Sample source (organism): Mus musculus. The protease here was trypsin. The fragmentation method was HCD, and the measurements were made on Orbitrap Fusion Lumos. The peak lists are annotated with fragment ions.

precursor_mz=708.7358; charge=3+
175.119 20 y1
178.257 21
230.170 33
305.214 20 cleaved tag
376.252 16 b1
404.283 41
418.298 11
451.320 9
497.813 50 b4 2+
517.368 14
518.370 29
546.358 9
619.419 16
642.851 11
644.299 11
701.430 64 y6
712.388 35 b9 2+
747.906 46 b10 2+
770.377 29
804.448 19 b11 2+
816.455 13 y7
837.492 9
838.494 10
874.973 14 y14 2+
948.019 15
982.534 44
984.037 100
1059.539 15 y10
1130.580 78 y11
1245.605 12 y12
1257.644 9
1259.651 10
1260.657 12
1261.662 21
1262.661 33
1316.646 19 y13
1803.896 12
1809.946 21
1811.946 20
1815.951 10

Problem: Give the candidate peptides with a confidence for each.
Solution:
* [TMTpro]-AK[TMTpro]ADAGGEDAILQTR (very high, 99%)

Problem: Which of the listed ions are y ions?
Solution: y1, y6, y7, y10, y11, y12, y13 and y14.

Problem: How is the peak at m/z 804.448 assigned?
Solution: m/z 804.448, ion b11 2+, the first 11 residues (AKADAGGEDAI), charge 2+.

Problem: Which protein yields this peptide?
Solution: Ubiquitin-like-conjugating enzyme ATG3 (Atg3, Q9CPX6), residues 184 to 198.

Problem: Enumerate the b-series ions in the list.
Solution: b1, b4, b9, b10 and b11.